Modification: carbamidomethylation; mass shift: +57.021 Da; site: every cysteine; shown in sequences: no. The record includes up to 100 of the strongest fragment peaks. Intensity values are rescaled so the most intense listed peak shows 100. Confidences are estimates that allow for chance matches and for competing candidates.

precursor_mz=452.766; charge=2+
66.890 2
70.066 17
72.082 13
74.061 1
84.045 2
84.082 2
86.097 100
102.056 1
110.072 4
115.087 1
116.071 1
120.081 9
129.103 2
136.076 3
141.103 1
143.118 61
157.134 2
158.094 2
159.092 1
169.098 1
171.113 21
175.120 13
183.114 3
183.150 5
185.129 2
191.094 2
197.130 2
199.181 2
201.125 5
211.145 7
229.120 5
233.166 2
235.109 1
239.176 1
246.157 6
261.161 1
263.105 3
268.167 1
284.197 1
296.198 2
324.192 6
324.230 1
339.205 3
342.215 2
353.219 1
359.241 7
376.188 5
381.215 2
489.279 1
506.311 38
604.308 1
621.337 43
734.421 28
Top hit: GLLDFIAR
Certainty: 0.99
Modified residues: none
Formula: C42H69N11O11
Intensity explained: 80%
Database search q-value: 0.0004
Observed mass: 903.517 Da
Order not shown by the fragments: G1-L2
Peak labels: imm(L/I) (86.097), a2 (143.118), y5 (621.337), y4 (506.311), y6 (734.421), b2 (171.113), y1 (175.120), imm(F) (120.081), y3 (359.241), y2 (246.157), int LDF (376.188), int LD-CO (201.125), int LD (229.120), int DF (263.105), b4-H2O (381.215), int IA (185.129), y3-NH3 (342.215), int FI-CO (233.166), int IA-CO (157.134), y1-NH3 (158.094), y4-NH3 (489.279), b3 (284.197), y5-NH3 (604.308), int FI (261.161), int DF-CO (235.109)

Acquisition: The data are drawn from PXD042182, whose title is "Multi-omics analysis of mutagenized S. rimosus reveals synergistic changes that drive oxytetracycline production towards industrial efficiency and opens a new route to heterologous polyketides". Species: Streptomyces rimosus subsp. rimosus. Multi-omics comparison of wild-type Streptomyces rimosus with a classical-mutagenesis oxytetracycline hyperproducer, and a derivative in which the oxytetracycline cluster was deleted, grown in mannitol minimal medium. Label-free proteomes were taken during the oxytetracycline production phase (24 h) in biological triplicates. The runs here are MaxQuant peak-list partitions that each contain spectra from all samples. The sample: material: cells. Cleaved with trypsin. Spectra from Q Exactive HF. The software merged each recognised isotope cluster into one peak at charge 1.